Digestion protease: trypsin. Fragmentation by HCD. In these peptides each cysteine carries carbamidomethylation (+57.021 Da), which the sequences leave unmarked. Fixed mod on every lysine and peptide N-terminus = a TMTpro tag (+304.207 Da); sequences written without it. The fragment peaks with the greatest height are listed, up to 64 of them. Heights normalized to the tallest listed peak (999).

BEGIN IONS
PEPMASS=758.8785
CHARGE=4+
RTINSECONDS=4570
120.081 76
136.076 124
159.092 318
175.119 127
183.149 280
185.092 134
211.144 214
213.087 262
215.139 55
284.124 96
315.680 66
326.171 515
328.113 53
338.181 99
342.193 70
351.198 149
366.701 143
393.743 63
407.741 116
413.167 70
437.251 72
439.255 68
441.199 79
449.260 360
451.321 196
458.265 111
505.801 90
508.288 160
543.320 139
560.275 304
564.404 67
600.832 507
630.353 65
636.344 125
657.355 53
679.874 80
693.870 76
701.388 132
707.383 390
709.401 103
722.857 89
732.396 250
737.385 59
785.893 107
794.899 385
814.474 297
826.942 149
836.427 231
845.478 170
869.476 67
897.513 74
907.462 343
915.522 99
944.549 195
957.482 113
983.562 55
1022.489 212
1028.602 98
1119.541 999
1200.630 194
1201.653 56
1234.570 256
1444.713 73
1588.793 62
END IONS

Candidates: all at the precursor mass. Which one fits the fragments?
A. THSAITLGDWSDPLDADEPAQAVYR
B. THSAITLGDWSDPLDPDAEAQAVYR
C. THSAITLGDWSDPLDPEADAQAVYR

B

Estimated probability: 0.99
Peak identities: 1119.541 = y10; 326.171 = int. DPL; 600.832 = b9++; 707.383 = y6; 794.899 = b12++; 449.260 = b6-H2O++; 907.462 = y8; 159.092 = W immonium; 560.275 = y10++; 814.474 = b5; 183.149 = int. PL-CO; 213.087 = int. DP; 1234.570 = y11; 836.427 = y7; 211.144 = int. PL; 1022.489 = y9; 508.288 = y4; 351.198 = b4++; 543.320 = b2; 185.092 = int. DP-CO; 701.388 = b4; 175.119 = y1; 636.344 = y5; 136.076 = Y immonium; 407.741 = b5++; 957.482 = b15++; 458.265 = b6++; 785.893 = b12-H2O++; 338.181 = y2; 915.522 = b6; 1028.602 = b7; 284.124 = int. PDA; 505.801 = b7-H2O++; 722.857 = y13++; 441.199 = int. DPLD; 693.870 = b10++; 897.513 = b6-H2O; 1444.713 = y13; 437.251 = y3; 342.193 = b4-H2O++; 413.167 = int. PDAE; 315.680 = b3++; 630.353 = b3; 1588.793 = b12; 737.385 = b11++; 215.139 = int. IT; 328.113 = int. DPD